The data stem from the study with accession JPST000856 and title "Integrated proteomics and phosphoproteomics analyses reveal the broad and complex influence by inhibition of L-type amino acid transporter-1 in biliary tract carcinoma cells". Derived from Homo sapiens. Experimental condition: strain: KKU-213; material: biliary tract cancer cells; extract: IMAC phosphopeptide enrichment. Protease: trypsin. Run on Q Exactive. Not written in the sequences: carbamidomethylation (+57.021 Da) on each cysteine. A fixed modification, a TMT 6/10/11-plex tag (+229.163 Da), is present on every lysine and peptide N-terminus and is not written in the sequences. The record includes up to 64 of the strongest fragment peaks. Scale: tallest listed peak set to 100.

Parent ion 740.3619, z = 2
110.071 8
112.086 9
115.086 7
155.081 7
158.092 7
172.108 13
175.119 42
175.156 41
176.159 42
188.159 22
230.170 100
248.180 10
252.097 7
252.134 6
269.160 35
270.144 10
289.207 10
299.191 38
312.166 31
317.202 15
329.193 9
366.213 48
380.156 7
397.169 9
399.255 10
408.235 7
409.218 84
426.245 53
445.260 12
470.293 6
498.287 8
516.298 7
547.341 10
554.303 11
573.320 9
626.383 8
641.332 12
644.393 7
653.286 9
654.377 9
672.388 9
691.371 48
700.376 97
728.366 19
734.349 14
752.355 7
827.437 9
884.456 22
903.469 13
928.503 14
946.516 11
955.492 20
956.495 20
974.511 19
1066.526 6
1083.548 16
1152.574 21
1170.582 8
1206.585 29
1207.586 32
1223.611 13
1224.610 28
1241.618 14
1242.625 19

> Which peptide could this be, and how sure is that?
S(ph)QAGVSSGAPPGR - near certain

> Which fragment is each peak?
- immonium R-17, 112.086
- y1-17, 158.092
- y1, 175.119
- tag ion, 230.170
- internal PPG, 252.134
- y3-17, 312.166
- y3, 329.193
- b1, 397.169
- y4-18, 408.235
- y4-17, 409.218
- y4, 426.245
- b3-98, 498.287
- y6, 554.303
- y7, 641.332
- b4, 653.286
- b5-98, 654.377
- precursor-98^2+, 691.371
- y8, 728.366
- b5-18, 734.349
- b5, 752.355
- y9, 827.437
- y10, 884.456
- y11, 955.492
- b9-98, 956.495
- y12-17, 1066.526
- y12, 1083.548